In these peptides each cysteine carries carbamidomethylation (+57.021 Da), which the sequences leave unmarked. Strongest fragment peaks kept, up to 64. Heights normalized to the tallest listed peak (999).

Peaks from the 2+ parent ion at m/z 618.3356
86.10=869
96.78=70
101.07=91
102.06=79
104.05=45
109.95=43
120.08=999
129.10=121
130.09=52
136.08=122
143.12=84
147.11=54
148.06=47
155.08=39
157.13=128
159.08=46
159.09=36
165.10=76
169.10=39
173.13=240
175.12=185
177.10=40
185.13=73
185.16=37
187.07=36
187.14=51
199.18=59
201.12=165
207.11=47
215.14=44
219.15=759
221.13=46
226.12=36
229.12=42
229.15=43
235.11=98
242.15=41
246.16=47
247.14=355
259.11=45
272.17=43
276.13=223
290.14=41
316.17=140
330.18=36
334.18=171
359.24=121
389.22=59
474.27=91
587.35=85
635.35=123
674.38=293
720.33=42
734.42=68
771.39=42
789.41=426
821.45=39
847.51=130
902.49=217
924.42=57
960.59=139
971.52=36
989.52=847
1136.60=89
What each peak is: y(1) = 175.12 | y(2) = 246.16 | y(3) = 359.24 | y(4) = 474.27 | y(5) = 587.35 | y(6) = 674.38 | y(7) = 789.41 | y(8) = 902.49 | y(9) = 989.52 | y(10) = 1136.60 | b(2) = 247.14 | b(3) = 334.18 | y(9)-H2O = 971.52 | b(3)-H2O = 316.17 | a(2) = 219.15 | internal LA-CO = 157.13 | internal SL-CO = 173.13 | internal LA = 185.13 | internal SL = 201.12 | internal FS-CO = 207.11 | internal LD = 229.12 | internal FS = 235.11 | imm(L/I) = 86.10 | imm(F) = 120.08
Proposed peptide: VFSLDSLDLAR 0.99
Calculated mass: 1234.6558 Da; Mass error: +0.7 ppm; Explained intensity: 72%

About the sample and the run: Protein digestion was performed with trypsin. Peptides were fragmented with HCD and the spectra were recorded on Q Exactive.